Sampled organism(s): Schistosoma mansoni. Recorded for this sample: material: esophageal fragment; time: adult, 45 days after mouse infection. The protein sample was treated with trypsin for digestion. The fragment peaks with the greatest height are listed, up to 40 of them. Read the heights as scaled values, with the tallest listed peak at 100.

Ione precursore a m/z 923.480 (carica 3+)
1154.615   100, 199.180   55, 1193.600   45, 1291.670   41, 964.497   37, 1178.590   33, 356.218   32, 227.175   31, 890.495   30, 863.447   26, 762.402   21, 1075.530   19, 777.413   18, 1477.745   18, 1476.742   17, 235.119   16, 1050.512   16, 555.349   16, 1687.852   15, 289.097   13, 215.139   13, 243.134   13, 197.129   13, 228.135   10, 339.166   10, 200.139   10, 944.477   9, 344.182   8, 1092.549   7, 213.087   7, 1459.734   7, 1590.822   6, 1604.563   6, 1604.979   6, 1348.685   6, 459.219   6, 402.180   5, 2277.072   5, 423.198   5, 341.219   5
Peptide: KYSVLDAIC[Carbamidomethyl]QIGQVTQTTGTQTEVK (confident)
PTMs: carbamidomethylation on C9
Elemental formula: C118H198N32O42S
Cleavages seen: 12 of 24
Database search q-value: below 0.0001
Protein match: SH3_10 domain-containing protein (A0A5K4F489)
Residues: 695-719
Order taken from the database: K1-A7, G19-K25
Peaks accounted for: 762.402 y7, 863.447 y8, 964.497 y9, 1092.549 y10, 1193.600 y11, 1477.745 y14, 1590.822 y15, 777.413 b7, 890.495 b8, 1050.512 b9, 1178.590 b10, 1291.670 b11, 1348.685 b12, 1476.742 b13, 344.182 y6-H2O^2, 1075.530 y10-NH3, 1459.734 b13-NH3, 944.477 b17-H2O^2, 200.139 int(QV-CO), 228.135 int(QV), 289.097 int(C[Carbamidomethyl]Q), 402.180 int(IC[Carbamidomethyl]Q)